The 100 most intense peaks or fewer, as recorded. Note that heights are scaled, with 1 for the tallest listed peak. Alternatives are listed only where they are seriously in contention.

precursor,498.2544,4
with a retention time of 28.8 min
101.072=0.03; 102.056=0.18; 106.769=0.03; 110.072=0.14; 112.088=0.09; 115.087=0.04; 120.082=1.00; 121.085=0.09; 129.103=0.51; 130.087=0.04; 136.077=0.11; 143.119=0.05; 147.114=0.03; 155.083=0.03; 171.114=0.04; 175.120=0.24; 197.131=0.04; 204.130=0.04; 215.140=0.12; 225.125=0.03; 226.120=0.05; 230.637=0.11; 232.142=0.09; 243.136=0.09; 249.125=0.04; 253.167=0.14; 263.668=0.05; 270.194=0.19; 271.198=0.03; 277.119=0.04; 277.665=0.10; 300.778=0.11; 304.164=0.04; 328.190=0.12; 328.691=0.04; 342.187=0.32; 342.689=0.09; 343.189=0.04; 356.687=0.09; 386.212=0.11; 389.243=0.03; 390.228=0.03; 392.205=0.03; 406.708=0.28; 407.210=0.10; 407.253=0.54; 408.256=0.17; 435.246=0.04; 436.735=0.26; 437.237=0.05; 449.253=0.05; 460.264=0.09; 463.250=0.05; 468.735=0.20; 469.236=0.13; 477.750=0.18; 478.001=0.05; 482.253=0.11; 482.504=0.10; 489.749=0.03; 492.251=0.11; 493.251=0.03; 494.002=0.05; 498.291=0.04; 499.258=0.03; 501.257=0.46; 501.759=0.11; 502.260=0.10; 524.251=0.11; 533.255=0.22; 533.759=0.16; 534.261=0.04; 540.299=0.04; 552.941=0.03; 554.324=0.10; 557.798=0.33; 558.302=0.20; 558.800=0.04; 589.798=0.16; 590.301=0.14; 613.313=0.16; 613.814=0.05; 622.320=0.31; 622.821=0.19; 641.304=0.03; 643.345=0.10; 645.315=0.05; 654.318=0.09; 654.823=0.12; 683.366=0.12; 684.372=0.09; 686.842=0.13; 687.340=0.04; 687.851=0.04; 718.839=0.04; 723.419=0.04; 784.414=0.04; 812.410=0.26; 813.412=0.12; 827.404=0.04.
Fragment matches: y1 +R (175.120) | y2 +E (304.164) | y3 +R (460.264) | y3^2 (230.637) | y7^2 (468.735) | y8^2 +E (533.255) | y9^2 +L (589.798) | y10^2 +E (654.318) | y11^2 +E (718.839) | b2 +LR (270.194) | b3 +H (407.253) | b3^2 (204.130) | b4 +F (554.324) | b4^2 (277.665) | b5 +E (683.366) | b5^2 (342.187) | b6 +E (812.410) | b6^2 (406.708) | b7^2 +L (463.250) | y7-64^2 (436.735) | y8-64^2 (501.257) | y8-18^2 (524.251) | y9-64^2 (557.798) | y10-64^2 (622.320) | y10-18^2 (645.315) | y11-64^2 (686.842) | b2-17 (253.167) | b3-18 (389.243) | b3-17 (390.228) | a6 (784.414) | parent-64^4 (482.253) | internal TI-18 (197.131) | internal TI (215.140) | internal EL-18 (225.125) | internal EL (243.136) | internal FE-28 (249.125) | internal FE (277.119) | imm(E) (102.056) | imm(H) (110.072) | imm(R-17) (112.088) | imm(F) (120.082) | imm(F) isotope (121.085) | b2 isotope (271.198) | b5^2 isotope (342.689) | b5^2 2nd isotope (343.189) | b6^2 isotope (407.210) | b3 isotope (408.256) | y7-64^2 isotope (437.237) | y7^2 isotope (469.236) | parent-64^4 isotope (482.504) | y8-64^2 isotope (501.759) | y8-64^2 2nd isotope (502.260) | y8^2 isotope (533.759) | y8^2 2nd isotope (534.261) | y9-64^2 isotope (558.302) | y9-64^2 2nd isotope (558.800) | y9^2 isotope (590.301) | y10-64^2 isotope (622.821) | y10^2 isotope (654.823) | b5 isotope (684.372) | y11-64^2 isotope (687.340) | b6 isotope (813.412)
Hits:
* LRHFEELETIM[+15.9949]DRER (prob. 0.99)
Elemental formula: C84H136N26O28S | Calculated monoisotopic mass: 1988.9738 Da | Error: +7.4 ppm | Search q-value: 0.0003 | Protein: SWI/SNF complex subunit SMARCC2 (SMARCC2, Q8TAQ2) | Residues: 903-917 | Species: Homo sapiens | Order not fixed by the main ion series: L1-R2, T9-D12

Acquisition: Species: Homo sapiens. The study identifies chromatin-bound proteins interacting with ARID1A, BRG1 and estrogen receptor alpha in MCF7 breast cancer cells, and with estrogen receptor alpha in ER-positive patient-derived xenografts, using RIME (rapid immunoprecipitation mass spectrometry of endogenous proteins). IgG pull-downs serve as controls, and xenograft samples were quantified by TMT-multiplexed qPLEX-RIME. Recorded for this sample: treatment: BRG1 immunoprecipitation; extract: chromatin-bound proteins (RIME); method: Q Exactive HF, data-dependent MS2, label-free. Digestion was done with trypsin. Fragmentation technique: HCD.